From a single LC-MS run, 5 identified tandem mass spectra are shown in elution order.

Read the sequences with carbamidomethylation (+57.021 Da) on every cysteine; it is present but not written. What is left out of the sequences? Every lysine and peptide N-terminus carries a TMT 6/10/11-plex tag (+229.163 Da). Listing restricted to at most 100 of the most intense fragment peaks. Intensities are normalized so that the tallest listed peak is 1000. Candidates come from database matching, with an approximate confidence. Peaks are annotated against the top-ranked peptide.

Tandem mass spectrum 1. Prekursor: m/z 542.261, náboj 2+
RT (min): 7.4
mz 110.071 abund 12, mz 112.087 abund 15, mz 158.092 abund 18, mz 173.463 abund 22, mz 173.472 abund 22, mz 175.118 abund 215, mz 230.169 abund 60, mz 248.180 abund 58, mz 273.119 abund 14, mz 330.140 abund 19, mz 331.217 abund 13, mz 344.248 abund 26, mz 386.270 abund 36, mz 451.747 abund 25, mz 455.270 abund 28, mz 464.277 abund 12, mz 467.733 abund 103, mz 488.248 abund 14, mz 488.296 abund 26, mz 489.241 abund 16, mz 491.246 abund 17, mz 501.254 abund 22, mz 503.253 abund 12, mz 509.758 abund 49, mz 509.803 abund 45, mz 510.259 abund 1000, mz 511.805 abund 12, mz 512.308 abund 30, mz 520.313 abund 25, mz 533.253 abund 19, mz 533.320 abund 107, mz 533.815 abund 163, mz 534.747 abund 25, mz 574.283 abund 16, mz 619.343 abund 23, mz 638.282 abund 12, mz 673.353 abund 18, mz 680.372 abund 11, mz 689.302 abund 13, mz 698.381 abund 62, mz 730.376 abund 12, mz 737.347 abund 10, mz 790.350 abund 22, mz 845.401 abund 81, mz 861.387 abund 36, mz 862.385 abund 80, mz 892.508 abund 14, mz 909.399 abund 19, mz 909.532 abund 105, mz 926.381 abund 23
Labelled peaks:
ion	m/z
Imm-R-17	112.087
y1-17	158.092
y1	175.118
cleaved tag	230.169
y2-17	273.119
y3-17	330.140
b1	331.217
b2	491.246
prec-64^2+	510.259
prec-18^2+	533.253
b3-64	574.283
b3	638.282
b4-64	673.353
y6-64	689.302
b5-64	730.376
b4	737.347
b6-64	845.401
b6	909.399
Suggested sequence: TCM[+15.9949]VGDR (probable)
Formula: C39[13C]4H75N12[15N]O15S2
Theoretical neutral mass: 1082.5052 Da
Matched intensity: 55%
Bonds covered: 5 of 6
From protein: 4-nitrophenylphosphatase (CTHT_0025390, G0S5Y7)

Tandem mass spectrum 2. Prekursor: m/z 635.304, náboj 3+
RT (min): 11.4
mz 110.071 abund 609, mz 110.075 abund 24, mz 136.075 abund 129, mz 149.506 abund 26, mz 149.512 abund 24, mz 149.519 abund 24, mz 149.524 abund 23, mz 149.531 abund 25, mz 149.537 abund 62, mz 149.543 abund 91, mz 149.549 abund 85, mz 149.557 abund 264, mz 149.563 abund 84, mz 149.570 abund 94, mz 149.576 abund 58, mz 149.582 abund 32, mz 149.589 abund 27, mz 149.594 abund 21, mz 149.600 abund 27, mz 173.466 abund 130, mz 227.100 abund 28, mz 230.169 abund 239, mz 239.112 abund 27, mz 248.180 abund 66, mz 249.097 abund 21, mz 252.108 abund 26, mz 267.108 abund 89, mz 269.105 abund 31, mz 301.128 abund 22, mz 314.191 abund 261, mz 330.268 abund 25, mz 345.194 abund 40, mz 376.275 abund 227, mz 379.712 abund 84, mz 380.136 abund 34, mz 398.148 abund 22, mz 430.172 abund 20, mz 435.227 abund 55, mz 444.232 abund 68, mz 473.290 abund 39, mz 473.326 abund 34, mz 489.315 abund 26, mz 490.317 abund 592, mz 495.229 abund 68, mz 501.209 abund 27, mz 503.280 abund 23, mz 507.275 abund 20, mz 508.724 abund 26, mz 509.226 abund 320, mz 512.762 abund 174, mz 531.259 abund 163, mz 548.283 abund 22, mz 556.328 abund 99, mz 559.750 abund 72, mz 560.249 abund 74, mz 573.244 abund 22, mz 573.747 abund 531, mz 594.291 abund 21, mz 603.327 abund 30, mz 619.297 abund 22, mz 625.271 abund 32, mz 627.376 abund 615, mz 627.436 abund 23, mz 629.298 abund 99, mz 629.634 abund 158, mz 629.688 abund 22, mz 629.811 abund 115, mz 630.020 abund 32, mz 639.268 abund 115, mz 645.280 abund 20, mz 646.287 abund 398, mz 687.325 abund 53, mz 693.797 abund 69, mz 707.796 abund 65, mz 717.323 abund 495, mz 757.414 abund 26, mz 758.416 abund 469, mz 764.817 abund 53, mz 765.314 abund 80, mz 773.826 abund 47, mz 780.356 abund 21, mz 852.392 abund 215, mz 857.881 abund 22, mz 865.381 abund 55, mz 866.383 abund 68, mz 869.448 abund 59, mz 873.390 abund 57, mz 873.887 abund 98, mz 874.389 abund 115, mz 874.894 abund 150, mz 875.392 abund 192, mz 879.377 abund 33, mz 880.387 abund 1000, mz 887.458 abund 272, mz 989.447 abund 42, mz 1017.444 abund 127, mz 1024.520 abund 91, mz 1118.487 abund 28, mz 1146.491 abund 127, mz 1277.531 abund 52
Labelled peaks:
ion	m/z
Imm-H	110.071
Imm-Y	136.075
cleaved tag	230.169
HE-28 internal	239.112
HE-18 internal	249.097
HN internal	252.108
HE internal	267.108
MH internal	269.105
YH internal	301.128
y3^2+	314.191
b1	345.194
y1	376.275
y4^2+	379.712
HEM-18 internal	380.136
HEM internal	398.148
YHE internal	430.172
y5-18^2+	435.227
y5^2+	444.232
y2-17	473.290
y2	490.317
AYHE internal	501.209
b7^2+	509.226
y6^2+	512.762
b3	531.259
b8^2+	573.747
y7^2+	594.291
y3	627.376
prec-18^3+	629.298
prec-17^3+	629.634
y8^2+	629.811
b9^2+	639.268
b4	646.287
y9^2+	687.325
b10^2+	707.796
b5	717.323
y4	758.416
b11^2+	764.817
b11^2+ iso1	765.314
y11^2+	780.356
a6	852.392
y5-18	869.448
b6	880.387
y5	887.458
a7	989.447
b7	1017.444
y6	1024.520
a8	1118.487
b8	1146.491
b9	1277.531
Suggested sequence: DADDAYHEMHNK (secure)
Formula: C75[13C]8H124N20[15N]2O27S
Theoretical neutral mass: 1902.8936 Da
Matched intensity: 75%
Bonds covered: 10 of 11
From protein: Pre-mRNA splicing factor (Srp1)-like protein (CTHT_0045250, G0S9B7)

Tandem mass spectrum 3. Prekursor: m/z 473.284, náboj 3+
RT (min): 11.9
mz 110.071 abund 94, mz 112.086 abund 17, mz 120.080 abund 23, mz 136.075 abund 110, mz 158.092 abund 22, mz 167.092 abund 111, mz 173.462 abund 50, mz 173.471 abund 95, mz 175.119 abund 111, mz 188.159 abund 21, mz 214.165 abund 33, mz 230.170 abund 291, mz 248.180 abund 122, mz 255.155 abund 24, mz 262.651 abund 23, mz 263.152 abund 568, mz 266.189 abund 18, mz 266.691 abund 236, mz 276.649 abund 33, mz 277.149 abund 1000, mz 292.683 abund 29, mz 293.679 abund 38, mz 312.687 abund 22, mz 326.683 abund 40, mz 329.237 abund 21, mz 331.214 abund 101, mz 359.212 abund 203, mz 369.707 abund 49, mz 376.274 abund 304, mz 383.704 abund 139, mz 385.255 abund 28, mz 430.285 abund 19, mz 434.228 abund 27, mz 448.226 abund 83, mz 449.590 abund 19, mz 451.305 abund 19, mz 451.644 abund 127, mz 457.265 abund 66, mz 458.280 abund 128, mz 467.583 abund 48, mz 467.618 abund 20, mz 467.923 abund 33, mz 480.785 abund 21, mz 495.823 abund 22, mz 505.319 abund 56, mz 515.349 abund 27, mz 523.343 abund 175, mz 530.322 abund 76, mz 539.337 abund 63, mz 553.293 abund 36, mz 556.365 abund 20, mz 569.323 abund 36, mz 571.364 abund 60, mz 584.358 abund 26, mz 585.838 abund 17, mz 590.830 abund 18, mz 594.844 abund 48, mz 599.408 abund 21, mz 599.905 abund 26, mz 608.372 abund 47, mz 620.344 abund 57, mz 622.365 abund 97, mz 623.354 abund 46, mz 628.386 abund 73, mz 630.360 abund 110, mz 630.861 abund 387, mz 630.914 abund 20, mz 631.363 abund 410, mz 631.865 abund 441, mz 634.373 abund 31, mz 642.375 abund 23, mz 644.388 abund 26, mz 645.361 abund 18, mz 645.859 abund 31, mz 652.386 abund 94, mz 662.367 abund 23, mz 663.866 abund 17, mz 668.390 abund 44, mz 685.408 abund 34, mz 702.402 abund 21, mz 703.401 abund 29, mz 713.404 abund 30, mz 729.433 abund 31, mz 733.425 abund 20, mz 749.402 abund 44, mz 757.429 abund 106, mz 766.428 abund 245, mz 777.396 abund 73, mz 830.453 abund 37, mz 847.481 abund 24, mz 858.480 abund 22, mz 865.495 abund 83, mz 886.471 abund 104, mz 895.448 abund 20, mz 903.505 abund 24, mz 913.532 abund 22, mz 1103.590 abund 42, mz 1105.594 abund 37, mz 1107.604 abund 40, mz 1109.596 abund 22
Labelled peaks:
ion	m/z
Imm-R-17	112.086
y1-17	158.092
y1	175.119
cleaved tag	230.170
y2^2+	266.691
y3^2+	331.214
b1	359.212
a2	430.285
b2	458.280
y6^2+	480.785
y2-17	515.349
y7^2+	530.322
b3	571.364
b7^2+	622.365
b4	628.386
y3-17	644.388
a5	729.433
b5	757.429
y5-17	830.453
y5	847.481
a6	858.480
b6	886.471
Suggested sequence: EVLGEEKR (secure)
Formula: C56[13C]8H110N14[15N]2O19
Theoretical neutral mass: 1416.8342 Da
Matched intensity: 22%
Bonds covered: 7 of 7
From protein: Ribosomal protein L19 (CTHT_0047080, G0S9T3)

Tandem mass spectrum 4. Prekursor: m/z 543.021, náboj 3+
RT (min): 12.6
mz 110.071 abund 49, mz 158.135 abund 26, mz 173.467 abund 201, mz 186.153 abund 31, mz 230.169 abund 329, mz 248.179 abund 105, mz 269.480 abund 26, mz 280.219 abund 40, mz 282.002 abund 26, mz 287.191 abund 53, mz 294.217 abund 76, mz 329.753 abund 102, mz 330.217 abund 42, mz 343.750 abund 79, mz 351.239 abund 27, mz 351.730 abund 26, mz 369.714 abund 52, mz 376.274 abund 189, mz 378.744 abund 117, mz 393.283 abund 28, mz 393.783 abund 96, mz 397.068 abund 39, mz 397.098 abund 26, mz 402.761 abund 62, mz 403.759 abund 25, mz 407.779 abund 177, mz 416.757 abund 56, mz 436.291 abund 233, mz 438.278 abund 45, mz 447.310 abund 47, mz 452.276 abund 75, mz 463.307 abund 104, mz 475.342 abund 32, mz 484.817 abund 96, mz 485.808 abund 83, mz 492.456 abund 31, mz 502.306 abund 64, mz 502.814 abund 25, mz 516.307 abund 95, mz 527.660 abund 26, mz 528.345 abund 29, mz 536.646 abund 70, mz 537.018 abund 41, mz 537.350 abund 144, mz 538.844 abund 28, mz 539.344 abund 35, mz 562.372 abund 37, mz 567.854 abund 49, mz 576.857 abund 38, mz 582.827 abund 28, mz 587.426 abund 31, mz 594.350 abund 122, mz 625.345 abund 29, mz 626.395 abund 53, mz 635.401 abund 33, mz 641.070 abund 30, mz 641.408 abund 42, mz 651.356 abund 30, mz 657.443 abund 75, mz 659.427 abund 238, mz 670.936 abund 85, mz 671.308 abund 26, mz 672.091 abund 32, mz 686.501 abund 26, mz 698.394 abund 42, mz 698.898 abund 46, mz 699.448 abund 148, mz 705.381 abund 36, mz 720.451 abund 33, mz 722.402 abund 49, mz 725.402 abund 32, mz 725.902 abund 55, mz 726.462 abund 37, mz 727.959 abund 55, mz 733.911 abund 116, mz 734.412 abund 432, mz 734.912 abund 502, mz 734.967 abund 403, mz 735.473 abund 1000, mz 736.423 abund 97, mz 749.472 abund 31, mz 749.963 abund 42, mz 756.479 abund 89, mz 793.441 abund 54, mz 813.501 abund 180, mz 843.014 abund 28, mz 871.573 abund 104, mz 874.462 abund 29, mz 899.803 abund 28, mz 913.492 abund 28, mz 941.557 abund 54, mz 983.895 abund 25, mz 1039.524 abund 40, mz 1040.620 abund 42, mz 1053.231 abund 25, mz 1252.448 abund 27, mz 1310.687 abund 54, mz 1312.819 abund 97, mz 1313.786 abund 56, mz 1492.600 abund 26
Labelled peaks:
ion	m/z
cleaved tag	230.169
b1^2+	294.217
y4^2+	330.217
b2^2+	343.750
y1	376.274
y5^2+	378.744
b3^2+	407.779
b4^2+	436.291
y2	475.342
b5^2+	484.817
prec-18^3+	537.018
prec-17^3+	537.350
y3	562.372
b7-18^2+	567.854
b7^2+	576.857
b1	587.426
b8^2+	626.395
y4	659.427
b2	686.501
y5	756.479
y6	813.501
b4	871.573
y7	941.557
y8	1040.620
Suggested sequence: KVQGPPSVK (secure)
Formula: C66[13C]12H134N15[15N]3O18
Theoretical neutral mass: 1626.0437 Da
Matched intensity: 29%
Bonds covered: 8 of 8
From protein: Gylcosyl hydrolase 115 C-terminal domain-containing protein (CTHT_0018210, G0S2R7)

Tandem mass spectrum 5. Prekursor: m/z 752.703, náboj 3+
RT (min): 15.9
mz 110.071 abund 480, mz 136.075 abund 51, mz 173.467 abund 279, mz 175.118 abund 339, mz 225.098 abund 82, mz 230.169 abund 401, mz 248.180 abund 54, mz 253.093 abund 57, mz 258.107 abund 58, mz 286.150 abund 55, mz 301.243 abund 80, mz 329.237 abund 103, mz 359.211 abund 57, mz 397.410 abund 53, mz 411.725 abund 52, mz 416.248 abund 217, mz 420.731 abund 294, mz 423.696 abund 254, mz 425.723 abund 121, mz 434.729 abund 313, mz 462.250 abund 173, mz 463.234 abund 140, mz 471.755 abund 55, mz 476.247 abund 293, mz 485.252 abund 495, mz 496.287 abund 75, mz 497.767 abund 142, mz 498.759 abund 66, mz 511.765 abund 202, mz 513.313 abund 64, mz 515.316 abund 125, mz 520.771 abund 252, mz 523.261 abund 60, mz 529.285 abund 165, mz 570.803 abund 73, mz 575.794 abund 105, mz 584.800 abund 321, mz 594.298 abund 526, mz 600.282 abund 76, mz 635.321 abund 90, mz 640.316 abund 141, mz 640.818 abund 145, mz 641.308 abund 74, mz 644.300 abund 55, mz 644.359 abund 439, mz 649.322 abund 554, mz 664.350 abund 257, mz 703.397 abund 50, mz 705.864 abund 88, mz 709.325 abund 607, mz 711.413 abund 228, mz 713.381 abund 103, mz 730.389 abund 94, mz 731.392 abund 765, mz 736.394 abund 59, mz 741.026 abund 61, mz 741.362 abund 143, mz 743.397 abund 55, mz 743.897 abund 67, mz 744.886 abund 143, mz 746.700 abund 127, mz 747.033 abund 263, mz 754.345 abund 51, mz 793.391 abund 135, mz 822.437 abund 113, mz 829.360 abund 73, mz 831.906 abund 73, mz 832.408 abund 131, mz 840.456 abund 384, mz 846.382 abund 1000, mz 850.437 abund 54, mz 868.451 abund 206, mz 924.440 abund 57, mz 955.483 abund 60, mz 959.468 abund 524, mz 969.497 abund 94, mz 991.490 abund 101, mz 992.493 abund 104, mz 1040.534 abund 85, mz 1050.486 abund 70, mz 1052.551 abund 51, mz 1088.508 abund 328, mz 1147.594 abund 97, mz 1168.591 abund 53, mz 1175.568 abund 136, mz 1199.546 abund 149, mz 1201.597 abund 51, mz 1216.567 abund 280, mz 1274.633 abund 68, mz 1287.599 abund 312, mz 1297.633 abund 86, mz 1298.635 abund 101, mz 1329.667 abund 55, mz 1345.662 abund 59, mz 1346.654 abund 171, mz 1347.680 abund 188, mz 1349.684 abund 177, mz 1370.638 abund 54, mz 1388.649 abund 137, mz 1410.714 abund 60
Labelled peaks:
ion	m/z
Imm-H	110.071
Imm-Y	136.075
y1	175.118
SH internal	225.098
cleaved tag	230.169
HD internal	253.093
QE internal	258.107
b1	416.248
y7^2+	423.696
b5-18^2+	425.723
b5^2+	434.729
b6-18^2+	476.247
b6^2+	485.252
b7-18^2+	511.765
b2	515.316
b7^2+	520.771
y4	523.261
b8-18^2+	575.794
b8^2+	584.800
y5	594.298
b9-18^2+	640.316
b9-18^2+ iso1	640.818
y11^2+	644.300
b3	644.359
b9^2+	649.322
a4	703.397
b10^2+	705.864
y6	709.325
b4-18	713.381
b4	731.392
prec-18^3+	746.700
prec-17^3+	747.033
y7-17	829.360
b12^2+	831.906
b12^2+ iso1	832.408
y7	846.382
b5-18	850.437
b5	868.451
b14^2+	924.440
y8	959.468
b6	969.497
b7	1040.534
y9	1088.508
b8	1168.591
y10-17	1199.546
y10	1216.567
y11	1287.599
b9	1297.633
b9 iso1	1298.635
y12-18	1370.638
y12	1388.649
b10	1410.714
Suggested sequence: WVESHTAQEIHDANYAR (secure)
Formula: C96[13C]4H147N28[15N]O31
Theoretical neutral mass: 2255.0922 Da
Matched intensity: 69%
Bonds covered: 15 of 16
From protein: HMG box domain-containing protein (CTHT_0009550, G0S0C7)
Another precursor seems to contribute: VGYDEPTPIQR [z=2] - y4 513.313, b4 664.350, y6 711.413, b5 793.391, y7 840.456, y8 955.483, b7 991.490, y10 1175.568

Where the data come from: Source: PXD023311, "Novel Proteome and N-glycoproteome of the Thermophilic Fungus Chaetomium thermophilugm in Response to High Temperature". organism=Thermochaetoides thermophila. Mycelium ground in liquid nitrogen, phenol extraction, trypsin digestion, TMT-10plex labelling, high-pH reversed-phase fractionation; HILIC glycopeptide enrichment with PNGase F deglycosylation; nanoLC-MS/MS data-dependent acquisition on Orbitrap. Sample details: strain: CGMCC 3.17990; material: mycelium; medium: CCM medium; time: 3 days growth; temperature: 30, 50 and 55 °C mixed in one TMT set; fraction: 9. Peptides were generated by digestion with trypsin. MS2 spectra: HCD, acquired on Q Exactive Plus.